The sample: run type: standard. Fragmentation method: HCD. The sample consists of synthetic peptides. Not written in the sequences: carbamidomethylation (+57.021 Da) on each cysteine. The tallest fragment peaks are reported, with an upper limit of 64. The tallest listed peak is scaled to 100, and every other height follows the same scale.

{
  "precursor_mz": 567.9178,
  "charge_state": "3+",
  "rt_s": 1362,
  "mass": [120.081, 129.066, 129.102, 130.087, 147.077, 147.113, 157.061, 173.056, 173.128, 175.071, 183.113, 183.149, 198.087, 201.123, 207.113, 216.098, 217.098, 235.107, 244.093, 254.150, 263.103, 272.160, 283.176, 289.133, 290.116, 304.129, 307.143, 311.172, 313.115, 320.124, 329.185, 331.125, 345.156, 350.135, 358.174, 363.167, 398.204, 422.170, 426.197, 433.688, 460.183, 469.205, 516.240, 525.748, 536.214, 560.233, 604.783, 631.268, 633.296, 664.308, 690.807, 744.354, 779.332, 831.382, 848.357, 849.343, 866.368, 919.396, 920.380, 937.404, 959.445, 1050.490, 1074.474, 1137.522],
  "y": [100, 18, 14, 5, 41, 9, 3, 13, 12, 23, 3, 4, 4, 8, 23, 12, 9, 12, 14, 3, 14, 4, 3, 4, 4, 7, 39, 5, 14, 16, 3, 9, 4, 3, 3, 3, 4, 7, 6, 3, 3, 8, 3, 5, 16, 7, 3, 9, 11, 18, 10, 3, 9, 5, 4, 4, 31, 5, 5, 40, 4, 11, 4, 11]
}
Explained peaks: 147.113 y1, 307.143 y2, 422.170 y3, 536.214 y4, 664.308 y5, 779.332 y6, 866.368 y7, 433.688 y7(2+), 937.404 y8, 469.205 y8(2+), 1050.490 y9, 525.748 y9(2+), 1137.522 y10, 604.783 y11(2+), 633.296 y12(2+), 690.807 y13(2+), 175.071 b2, 129.102 y1-H2O, 130.087 y1-NH3, 289.133 y2-H2O, 290.116 y2-NH3, 848.357 y7-H2O, 849.343 y7-NH3, 919.396 y8-H2O, 920.380 y8-NH3, 157.061 b2-H2O, 304.129 b3-H2O, 147.077 a2, 129.066 int GA, 173.056 int DG, 173.128 int SL-CO, 183.113 int SL-H2O, 198.087 int GAS-H2O, 201.123 int SL, 207.113 int SF-CO, 216.098 int GAS, 217.098 int SF-H2O, 235.107 int SF, 244.093 int DGA, 254.150 int ASL-H2O, 263.103 int FD, 272.160 int ASL, 320.124 int FDG, 331.125 int DGAS, 350.135 int SFD, 358.174 int DKN, 120.081 immonium F
Interpretation: SSFDGASLASDKNDCK
Certainty: 0.99
Alternatives: none close
PTMs: only the fixed ones
Elemental formula: C68H108N20O29S
Precursor error: +0.2 ppm
Intensity explained: 88%
Measured neutral mass: 1700.732 Da
Order not shown by the fragments: none